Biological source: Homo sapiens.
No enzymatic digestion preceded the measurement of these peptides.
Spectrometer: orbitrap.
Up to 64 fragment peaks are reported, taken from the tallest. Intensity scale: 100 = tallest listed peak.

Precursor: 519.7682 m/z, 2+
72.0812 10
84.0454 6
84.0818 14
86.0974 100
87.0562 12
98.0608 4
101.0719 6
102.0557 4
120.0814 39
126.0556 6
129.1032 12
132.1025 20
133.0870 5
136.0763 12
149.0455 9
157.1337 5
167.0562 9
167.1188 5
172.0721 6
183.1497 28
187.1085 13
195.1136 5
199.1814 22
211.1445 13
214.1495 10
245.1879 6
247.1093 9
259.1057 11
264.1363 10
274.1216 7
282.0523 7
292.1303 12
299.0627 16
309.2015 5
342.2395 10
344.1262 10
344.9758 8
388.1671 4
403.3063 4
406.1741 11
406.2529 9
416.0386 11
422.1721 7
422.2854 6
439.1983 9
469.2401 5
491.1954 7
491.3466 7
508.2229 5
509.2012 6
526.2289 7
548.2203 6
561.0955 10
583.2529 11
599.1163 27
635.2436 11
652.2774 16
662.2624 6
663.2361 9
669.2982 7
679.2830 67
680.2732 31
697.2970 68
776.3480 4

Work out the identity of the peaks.
84.05,Q-NH3 immonium
86.10,L/I immonium
87.06,N immonium
101.07,a1+
120.08,F immonium
132.10,y1+
136.08,Y immonium
172.07,internal-GN
183.15,internal-PL-CO
211.14,internal-PL
245.19,y2+
259.11,internal-SGN
264.14,a2+
274.12,b2-H2O+
292.13,b2+
342.24,y3+
406.17,internal-FSGN
422.17,b3-NH3+
439.20,b3+
508.22,b4-H2O+
509.20,b4-NH3+
526.23,b4+
583.25,b5+
669.30,a6+
679.28,b6-H2O+
680.27,b6-NH3+
697.30,b6+

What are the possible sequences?
QYFSGNPLL
Chance of being right: 99%

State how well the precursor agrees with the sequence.
Calc. m/z 519.7664, error +3.5 ppm.

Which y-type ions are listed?
y1, y2 and y3.